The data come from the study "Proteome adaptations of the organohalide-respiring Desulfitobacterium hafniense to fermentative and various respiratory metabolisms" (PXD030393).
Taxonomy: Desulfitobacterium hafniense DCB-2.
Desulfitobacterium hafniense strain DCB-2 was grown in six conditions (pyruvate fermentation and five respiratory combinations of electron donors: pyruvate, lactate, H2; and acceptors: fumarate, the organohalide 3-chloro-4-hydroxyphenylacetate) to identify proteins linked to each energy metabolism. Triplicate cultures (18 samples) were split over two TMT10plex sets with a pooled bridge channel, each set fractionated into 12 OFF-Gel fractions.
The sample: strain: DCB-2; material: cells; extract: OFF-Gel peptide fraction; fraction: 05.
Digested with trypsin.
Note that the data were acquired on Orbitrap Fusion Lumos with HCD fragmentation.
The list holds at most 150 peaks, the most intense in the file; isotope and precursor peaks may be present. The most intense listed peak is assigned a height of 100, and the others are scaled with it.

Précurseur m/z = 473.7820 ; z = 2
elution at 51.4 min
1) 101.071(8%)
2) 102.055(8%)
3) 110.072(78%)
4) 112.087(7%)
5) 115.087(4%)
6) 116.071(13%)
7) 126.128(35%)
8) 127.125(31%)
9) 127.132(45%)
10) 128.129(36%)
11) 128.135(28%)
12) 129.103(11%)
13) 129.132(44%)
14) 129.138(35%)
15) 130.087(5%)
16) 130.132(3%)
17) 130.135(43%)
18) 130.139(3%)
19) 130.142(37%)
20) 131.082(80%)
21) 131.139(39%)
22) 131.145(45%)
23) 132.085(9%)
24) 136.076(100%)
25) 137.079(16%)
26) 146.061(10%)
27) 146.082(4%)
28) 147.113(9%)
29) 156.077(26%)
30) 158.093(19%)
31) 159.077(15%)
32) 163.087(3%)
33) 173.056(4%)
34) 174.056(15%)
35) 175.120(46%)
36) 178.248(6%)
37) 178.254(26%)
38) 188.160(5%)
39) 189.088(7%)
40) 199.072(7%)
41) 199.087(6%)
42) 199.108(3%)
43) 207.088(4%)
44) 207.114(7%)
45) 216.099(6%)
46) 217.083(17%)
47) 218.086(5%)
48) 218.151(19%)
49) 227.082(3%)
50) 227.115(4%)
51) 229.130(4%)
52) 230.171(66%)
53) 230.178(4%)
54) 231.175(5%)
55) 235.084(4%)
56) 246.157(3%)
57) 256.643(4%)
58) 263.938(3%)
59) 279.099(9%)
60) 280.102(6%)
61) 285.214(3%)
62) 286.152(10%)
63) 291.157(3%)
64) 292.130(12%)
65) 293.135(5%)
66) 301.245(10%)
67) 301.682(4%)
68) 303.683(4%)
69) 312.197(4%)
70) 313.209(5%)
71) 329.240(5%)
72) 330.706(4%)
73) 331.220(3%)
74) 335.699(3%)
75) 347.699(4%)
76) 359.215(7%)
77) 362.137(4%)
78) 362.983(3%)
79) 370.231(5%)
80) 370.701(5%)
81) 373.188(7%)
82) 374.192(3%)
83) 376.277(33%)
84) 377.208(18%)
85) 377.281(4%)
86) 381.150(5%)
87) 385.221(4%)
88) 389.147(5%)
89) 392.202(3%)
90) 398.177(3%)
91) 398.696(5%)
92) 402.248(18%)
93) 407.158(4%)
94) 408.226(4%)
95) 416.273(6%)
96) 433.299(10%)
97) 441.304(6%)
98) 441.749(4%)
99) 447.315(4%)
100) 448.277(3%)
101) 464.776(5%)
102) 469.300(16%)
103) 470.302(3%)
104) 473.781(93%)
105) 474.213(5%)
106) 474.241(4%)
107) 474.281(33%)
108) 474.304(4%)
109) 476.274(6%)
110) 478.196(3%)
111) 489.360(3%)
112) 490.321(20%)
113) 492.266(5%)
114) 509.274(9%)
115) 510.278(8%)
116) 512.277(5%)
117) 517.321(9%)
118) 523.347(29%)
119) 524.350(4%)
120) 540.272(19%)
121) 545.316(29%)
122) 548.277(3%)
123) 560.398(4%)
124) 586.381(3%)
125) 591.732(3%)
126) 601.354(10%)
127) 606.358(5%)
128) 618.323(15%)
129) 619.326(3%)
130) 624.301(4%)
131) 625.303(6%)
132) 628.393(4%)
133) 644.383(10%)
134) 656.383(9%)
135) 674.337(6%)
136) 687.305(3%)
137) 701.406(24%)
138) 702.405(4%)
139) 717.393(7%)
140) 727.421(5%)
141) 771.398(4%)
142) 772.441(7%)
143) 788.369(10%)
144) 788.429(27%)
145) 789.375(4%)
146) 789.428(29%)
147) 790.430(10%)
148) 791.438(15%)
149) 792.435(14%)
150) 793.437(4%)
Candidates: {"(+229.16)-VSEVGAR": "98%"}
Modified residues: a TMT 6/10/11-plex tag on the N-terminus
Chemical formula: C37[13C]4H72N11[15N]O13
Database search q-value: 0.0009
Organism: Desulfitobacterium hafniense
Order taken from the database: none
Matched peaks:
Imm-E 102.055
Imm-R-NH3 112.087
reporter ion 126.128
reporter ion 127.125
reporter ion 127.132
reporter ion 128.129
reporter ion 128.135
reporter ion 129.132
reporter ion 129.138
reporter ion 130.132
reporter ion 130.135
reporter ion 130.139
reporter ion 130.142
reporter ion 131.139
reporter ion 131.145
y1-NH3 158.093
y1 175.120
y2-NH3 229.130
cleaved tag 230.171
cleaved tag iso1 231.175
y2 246.157
y3-NH3 286.152
a1 301.245
b1 329.240
y4-NH3 385.221
y4 402.248
b2 416.273
parent-H2O(2+) 464.776
parent(2+) 473.781
parent(2+) iso1 474.281
a3 517.321
b3 545.316
y6 618.323
y6 iso1 619.326
b4 644.383
b5 701.406
b5 iso1 702.405
b6 772.441